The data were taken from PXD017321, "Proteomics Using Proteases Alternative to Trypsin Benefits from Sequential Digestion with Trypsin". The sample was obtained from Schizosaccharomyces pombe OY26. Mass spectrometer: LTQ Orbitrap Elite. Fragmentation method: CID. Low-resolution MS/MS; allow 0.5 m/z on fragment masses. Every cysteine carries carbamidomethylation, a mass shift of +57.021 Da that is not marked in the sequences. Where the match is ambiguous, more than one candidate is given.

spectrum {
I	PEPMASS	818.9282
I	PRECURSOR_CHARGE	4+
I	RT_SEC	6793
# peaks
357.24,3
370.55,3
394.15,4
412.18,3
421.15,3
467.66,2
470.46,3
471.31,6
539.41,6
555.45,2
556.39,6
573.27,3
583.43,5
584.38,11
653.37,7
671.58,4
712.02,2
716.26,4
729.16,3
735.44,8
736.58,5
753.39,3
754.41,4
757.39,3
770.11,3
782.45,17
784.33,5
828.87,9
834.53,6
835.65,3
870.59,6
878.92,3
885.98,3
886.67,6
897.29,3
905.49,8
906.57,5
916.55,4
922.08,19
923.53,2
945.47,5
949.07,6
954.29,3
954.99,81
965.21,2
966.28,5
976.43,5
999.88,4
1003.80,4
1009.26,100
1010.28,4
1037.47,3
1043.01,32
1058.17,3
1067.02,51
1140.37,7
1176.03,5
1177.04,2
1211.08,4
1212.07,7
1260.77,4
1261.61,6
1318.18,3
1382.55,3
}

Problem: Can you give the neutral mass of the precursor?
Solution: Using (m/z − 1.00728) × 4, the mass is 3271.684 Da.

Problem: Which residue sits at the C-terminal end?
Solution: Glutamate (E)

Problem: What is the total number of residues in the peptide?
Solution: Length: 30 residues.

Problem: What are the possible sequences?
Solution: {"AGSSLNKIVKVNIFLADMDDFAAVNKVYTE": 0.99}

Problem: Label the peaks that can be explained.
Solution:
- y3-H2O, 394.15
- y3, 412.18
- y6-H2O, 735.44
- b16++ or y22-H2O+++, 828.87
- b9, 870.59
- b17++, 885.98
- y8-H2O, 905.49
- y8-H2O 13C, 906.57
- y8, 923.53
- b27+++, 954.99
- b19++, 1009.26
- b29+++ or y28-H2O+++, 1043.01
- b20++, 1067.02
- b24++, 1260.77

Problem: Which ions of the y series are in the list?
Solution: y3 and y8.

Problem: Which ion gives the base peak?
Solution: The ion observed at m/z 1009.26 is b19++. It represents the first 19 residues (AGSSLNKIVKVNIFLADMD), charge 2+.

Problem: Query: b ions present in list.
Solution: b9, b17, b19, b20, b24 and b27.

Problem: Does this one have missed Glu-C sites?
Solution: There are none.